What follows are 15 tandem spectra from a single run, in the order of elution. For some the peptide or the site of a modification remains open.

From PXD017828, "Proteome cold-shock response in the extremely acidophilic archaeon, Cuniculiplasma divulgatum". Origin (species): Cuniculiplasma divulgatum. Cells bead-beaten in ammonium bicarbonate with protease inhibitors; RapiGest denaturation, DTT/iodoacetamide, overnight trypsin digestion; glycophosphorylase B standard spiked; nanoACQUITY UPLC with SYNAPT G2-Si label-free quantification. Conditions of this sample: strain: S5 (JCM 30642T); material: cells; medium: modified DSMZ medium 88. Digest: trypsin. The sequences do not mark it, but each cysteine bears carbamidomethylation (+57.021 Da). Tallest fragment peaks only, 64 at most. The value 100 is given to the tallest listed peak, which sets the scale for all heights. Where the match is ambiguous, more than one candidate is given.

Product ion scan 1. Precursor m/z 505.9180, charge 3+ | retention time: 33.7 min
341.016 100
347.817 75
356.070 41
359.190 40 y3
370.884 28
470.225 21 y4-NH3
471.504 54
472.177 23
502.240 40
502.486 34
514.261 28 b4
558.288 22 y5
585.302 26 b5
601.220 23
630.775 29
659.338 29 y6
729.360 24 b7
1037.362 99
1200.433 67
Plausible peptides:
1) ERVEASGQTAQPDK (0.90)
Protein match: Uncharacterized protein (CPM_0552, A0A1N5THJ7)
Location: 40-53

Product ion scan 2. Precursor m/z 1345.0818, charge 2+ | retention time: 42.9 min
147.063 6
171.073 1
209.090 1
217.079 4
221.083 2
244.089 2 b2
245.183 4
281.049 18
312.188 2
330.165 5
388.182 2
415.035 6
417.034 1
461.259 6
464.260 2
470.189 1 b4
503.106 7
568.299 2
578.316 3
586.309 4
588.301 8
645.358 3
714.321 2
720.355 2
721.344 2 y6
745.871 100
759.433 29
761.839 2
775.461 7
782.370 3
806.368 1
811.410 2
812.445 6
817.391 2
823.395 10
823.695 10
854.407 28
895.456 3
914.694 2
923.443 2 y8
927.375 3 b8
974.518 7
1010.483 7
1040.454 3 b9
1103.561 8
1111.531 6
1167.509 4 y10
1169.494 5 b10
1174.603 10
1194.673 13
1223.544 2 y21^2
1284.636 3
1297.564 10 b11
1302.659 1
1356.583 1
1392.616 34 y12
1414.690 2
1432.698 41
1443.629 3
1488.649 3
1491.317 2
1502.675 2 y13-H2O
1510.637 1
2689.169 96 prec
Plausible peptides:
1) NEPEAQEEIEQPQDETTESQTEK (0.90)

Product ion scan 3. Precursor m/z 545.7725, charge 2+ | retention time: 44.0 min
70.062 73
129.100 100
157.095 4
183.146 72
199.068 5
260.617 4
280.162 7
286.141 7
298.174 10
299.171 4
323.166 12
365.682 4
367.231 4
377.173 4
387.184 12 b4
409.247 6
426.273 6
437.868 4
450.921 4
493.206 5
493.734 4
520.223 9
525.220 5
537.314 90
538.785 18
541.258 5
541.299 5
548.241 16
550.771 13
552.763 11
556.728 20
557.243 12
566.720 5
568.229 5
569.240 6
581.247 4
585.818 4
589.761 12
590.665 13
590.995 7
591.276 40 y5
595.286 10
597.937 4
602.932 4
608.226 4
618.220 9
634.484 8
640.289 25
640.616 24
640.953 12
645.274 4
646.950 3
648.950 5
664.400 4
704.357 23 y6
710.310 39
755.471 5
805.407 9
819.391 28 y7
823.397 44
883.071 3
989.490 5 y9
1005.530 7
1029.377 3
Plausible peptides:
1) TGLDIGEETR (0.90)
Protein match: Glycerophosphoryl diester phosphodiesterase (CPM_0518, A0A1N5TE42)
Location: 155-164

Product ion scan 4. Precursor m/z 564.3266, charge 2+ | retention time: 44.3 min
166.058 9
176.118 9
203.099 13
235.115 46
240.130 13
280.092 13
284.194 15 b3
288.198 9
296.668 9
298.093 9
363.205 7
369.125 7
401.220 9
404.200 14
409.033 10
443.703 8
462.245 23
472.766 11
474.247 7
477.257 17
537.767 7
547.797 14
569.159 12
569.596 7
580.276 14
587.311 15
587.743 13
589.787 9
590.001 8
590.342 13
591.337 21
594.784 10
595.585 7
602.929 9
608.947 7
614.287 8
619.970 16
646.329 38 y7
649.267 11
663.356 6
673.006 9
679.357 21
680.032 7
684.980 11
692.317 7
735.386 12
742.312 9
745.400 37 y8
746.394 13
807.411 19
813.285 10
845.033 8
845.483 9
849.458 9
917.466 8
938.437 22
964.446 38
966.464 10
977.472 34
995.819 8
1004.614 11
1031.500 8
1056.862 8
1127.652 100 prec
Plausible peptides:
1) IGIVVGGGQTAR (0.90)

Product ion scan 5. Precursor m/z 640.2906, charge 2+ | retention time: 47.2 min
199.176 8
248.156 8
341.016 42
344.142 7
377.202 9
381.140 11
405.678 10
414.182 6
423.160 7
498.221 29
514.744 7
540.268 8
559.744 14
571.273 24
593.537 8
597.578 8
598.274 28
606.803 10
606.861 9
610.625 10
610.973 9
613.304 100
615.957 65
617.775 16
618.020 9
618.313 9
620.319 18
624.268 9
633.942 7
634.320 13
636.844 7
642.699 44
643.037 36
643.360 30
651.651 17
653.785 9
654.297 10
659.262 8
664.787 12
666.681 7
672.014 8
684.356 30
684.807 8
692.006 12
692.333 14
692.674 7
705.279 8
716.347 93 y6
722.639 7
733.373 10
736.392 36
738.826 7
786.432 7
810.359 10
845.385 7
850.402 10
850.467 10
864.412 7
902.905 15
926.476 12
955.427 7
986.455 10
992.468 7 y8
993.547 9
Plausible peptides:
1) EGTEFPEDDIK (0.60)

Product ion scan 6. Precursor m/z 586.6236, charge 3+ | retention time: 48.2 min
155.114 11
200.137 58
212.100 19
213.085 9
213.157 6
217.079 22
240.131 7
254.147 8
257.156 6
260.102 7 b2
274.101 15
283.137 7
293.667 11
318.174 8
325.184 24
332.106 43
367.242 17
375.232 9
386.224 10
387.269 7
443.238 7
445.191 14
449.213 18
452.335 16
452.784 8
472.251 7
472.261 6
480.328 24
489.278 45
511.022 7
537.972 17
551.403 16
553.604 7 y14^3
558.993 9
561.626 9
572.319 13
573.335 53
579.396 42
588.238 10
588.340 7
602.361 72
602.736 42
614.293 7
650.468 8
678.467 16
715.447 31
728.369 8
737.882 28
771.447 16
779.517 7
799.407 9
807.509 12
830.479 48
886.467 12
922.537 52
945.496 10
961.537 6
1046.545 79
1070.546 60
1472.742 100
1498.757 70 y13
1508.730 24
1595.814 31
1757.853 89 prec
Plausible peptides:
1) VCPTHMDDLAETLKK (0.40)

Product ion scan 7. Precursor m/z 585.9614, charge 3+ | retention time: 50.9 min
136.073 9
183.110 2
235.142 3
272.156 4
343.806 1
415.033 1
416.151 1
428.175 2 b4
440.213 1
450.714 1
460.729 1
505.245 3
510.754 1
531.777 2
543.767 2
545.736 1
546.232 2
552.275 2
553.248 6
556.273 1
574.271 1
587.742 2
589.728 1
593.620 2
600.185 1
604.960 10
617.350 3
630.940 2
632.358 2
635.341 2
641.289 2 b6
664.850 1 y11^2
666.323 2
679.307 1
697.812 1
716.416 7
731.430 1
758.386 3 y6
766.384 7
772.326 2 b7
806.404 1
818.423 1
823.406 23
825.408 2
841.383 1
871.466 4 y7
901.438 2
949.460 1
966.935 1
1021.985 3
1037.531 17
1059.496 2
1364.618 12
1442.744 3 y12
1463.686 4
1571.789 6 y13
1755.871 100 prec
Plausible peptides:
1) SPENVNMLLDQRPDK (0.90)
Protein match: Chaperonin Hsp20 (CPM_0924, A0A1N5UG09)
Location: 74-88

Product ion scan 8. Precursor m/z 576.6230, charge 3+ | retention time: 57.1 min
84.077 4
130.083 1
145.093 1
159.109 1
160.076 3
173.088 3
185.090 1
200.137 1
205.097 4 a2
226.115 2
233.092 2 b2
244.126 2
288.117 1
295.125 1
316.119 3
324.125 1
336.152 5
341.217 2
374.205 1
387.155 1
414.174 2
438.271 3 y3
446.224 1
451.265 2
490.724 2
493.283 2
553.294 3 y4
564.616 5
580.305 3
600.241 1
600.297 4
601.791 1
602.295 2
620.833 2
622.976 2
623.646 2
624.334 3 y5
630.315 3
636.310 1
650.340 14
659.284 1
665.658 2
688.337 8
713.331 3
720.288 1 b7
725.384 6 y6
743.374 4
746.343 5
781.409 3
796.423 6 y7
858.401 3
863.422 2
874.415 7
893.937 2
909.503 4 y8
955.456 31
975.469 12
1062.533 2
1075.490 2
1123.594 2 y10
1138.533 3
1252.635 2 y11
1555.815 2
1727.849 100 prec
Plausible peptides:
1) MTTAAEDVLATADKYK (0.90)
Protein match: Glutamate dehydrogenase (CPM_1207, A0A1N5V2F4)
Location: 376-391

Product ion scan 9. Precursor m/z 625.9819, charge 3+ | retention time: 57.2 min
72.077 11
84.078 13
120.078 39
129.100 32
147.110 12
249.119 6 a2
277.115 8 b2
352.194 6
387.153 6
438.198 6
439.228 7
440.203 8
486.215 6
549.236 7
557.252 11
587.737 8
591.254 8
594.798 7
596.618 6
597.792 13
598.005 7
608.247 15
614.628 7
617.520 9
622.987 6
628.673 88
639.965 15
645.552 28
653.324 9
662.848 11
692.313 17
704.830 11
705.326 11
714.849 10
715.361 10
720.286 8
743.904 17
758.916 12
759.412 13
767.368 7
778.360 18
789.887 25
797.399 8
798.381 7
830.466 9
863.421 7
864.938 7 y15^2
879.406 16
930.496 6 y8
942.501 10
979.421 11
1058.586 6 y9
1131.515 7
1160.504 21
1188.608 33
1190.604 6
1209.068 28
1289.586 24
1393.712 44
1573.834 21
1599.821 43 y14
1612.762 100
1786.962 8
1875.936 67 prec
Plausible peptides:
1) FESDEPLKDGELLEVR (0.90)
Protein match: Uncharacterized protein (CPM_0385, A0A1N5SZY9)
Location: 35-50

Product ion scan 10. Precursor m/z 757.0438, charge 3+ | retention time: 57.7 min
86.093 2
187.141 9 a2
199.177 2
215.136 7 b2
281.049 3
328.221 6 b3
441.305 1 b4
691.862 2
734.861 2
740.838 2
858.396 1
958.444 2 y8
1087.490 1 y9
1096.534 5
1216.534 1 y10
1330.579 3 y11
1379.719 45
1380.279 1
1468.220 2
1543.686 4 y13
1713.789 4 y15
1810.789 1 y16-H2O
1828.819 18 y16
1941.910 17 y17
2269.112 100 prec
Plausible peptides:
1) TLLIDGINVNEEACNEHLSK (0.90)
Protein match: Aspartate ammonia-lyase (CPM_1834, A0A1N5WLU8)
Location: 382-401

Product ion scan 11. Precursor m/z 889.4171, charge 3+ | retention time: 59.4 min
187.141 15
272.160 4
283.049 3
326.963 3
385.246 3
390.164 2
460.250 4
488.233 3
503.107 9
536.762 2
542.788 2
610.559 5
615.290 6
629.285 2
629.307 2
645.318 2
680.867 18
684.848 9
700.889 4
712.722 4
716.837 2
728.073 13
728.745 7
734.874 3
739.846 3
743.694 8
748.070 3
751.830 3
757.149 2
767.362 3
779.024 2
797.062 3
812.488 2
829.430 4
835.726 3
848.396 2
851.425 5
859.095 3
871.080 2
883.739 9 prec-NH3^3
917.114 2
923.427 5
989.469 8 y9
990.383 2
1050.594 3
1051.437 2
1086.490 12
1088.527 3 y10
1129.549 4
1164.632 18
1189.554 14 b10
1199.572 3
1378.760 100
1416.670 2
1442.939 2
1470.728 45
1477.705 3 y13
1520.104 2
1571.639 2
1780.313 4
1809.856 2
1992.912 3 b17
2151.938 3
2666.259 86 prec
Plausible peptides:
1) DITPEHGYYIPEYVSNNPDLSSR (0.60)

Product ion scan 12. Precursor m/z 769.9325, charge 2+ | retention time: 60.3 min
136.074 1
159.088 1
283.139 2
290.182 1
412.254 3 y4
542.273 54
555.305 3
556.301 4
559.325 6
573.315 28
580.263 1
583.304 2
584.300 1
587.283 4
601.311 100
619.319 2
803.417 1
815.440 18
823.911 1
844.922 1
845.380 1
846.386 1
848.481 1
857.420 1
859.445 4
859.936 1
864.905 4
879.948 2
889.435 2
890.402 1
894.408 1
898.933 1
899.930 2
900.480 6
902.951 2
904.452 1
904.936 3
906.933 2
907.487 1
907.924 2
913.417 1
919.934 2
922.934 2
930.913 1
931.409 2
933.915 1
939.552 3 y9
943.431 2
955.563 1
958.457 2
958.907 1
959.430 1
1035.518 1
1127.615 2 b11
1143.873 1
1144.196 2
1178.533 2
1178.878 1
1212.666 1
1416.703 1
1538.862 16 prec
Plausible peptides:
1) NIMAAVTVVEVPPAK (0.60)

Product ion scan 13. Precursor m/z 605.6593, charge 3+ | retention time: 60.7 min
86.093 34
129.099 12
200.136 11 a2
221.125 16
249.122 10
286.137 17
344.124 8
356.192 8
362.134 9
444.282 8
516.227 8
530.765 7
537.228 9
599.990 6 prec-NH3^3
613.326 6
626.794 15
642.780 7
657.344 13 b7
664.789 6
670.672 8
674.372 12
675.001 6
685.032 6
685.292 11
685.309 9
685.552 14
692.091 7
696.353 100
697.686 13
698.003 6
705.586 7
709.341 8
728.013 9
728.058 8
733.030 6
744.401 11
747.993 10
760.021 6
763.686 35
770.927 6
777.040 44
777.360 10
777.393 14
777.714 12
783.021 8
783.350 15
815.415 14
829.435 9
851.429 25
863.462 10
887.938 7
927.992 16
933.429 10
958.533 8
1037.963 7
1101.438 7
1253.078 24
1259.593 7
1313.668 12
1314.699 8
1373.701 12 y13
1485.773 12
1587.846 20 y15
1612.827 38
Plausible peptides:
1) NITIAGSVDAAEIHYLK (0.60)
2) WLDHLWYMLPRRK with an M+1 precursor (0.05)

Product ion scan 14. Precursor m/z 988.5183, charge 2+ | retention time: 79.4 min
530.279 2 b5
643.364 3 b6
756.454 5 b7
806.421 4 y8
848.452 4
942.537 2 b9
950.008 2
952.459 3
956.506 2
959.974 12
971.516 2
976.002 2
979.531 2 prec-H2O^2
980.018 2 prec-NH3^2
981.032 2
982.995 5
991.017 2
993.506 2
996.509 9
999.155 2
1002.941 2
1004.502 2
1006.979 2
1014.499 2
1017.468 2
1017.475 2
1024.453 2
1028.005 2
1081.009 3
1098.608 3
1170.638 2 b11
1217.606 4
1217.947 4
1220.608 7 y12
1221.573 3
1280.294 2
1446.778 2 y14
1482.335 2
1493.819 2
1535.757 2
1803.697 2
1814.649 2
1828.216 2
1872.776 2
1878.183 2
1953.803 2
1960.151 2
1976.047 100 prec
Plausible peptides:
1) DTSIILLGEDIGVDGGVFR (0.60)

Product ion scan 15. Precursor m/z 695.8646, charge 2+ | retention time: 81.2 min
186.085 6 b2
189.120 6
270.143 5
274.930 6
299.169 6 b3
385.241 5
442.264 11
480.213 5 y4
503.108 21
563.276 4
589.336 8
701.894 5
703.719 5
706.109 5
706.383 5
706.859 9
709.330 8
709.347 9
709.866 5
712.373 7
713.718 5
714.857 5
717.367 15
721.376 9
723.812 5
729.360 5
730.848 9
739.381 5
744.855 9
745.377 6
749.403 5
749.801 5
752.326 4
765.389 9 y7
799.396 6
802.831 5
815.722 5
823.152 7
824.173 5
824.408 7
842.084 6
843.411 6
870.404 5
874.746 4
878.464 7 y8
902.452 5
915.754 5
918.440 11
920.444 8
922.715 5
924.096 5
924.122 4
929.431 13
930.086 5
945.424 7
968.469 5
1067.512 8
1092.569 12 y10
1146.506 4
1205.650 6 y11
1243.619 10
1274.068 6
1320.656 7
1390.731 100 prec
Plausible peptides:
1) NALDVLTAIMSDK (0.90)
Protein match: 5,10-methylenetetrahydrofolate reductase (CSP5_1038, A0A1N5UNL7)
Location: 270-282